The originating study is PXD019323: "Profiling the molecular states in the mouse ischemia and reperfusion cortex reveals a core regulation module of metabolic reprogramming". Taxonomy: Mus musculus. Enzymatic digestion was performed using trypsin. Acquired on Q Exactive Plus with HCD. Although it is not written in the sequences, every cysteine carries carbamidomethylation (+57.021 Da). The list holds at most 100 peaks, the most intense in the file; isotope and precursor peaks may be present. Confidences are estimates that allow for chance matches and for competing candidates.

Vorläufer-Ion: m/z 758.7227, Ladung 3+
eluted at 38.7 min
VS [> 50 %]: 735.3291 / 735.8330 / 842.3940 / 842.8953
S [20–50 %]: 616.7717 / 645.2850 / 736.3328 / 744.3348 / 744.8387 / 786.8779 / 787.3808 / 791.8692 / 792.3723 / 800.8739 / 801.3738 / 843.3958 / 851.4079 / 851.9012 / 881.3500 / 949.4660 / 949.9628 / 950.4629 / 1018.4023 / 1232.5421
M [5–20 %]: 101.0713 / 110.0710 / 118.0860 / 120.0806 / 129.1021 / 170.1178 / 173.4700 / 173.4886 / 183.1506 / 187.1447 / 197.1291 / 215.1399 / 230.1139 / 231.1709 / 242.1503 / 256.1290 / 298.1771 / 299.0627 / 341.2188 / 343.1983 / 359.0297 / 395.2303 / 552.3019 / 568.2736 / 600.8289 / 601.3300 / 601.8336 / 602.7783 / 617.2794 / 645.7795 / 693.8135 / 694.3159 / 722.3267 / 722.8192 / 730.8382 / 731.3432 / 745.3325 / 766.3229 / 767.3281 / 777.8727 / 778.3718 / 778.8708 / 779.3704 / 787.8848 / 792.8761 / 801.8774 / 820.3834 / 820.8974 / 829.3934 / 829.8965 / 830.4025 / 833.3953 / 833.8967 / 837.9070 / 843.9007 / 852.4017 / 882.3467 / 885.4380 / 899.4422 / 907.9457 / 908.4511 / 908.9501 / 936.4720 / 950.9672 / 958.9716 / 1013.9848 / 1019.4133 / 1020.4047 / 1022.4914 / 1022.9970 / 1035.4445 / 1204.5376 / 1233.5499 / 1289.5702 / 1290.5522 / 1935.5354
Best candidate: TMDRFDDHK[hydroxyisobutyryl]GPTITLTQIV 90%
Modified residues: hydroxyisobutyrylation on K9
Chemical formula: C99H160N26O33S
Calculated monoisotopic mass: 2273.1362 Da
Mass error: +4.4 ppm
Intensity explained: 68%
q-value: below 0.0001
Source protein: V-type proton ATPase subunit S1 (Atp6ap1, Q9R1Q9)
Position in protein: 445-463
Taxon: Mus musculus
Neutral mass: 2273.146 Da
Annotated peaks: immonium Q = 101.07, immonium H = 110.07, y1 = 118.09, immonium F = 120.08, int TI-CO = 187.14, int TI-H2O = 197.13, int TI = 215.14, int TQ = 230.11, y2 = 231.17, int QI = 242.15, int GPT = 256.13, y3-H2O = 341.22, int LTQ = 343.20, b9^2+ = 616.77, b10^2+ = 645.29, b11^2+ = 693.81, b11^2+ iso1 = 694.32, b12-H2O^2+ = 735.33, b12-H2O^2+ iso1 = 735.83, b12-H2O^2+ iso2 = 736.33, b12^2+ = 744.33, b12^2+ iso1 = 744.84, b6 = 766.32, b6 iso1 = 767.33, b13-H2O^2+ = 791.87, b13-H2O^2+ iso1 = 792.37, b13-H2O^2+ iso2 = 792.88, b13^2+ = 800.87, b13^2+ iso1 = 801.37, b13^2+ iso2 = 801.88, b14-H2O^2+ = 842.39, b14-H2O^2+ iso1 = 842.90, b14-H2O^2+ iso2 = 843.40, b14-H2O^2+ iso3 = 843.90, b14^2+ = 851.41, b7 = 881.35, b7 iso1 = 882.35, b15-NH3^2+ = 899.44, b15^2+ = 907.95, b15^2+ iso1 = 908.45, b15^2+ iso2 = 908.95, b16-H2O^2+ = 949.47, b16-H2O^2+ iso1 = 949.96, b16-H2O^2+ iso2 = 950.46, b16-H2O^2+ iso3 = 950.97, b17-NH3^2+ = 1013.98, b8 = 1018.40, b8 iso1 = 1019.41, b17^2+ = 1022.49, b9 = 1232.54, b9 iso1 = 1233.55, b10 = 1289.57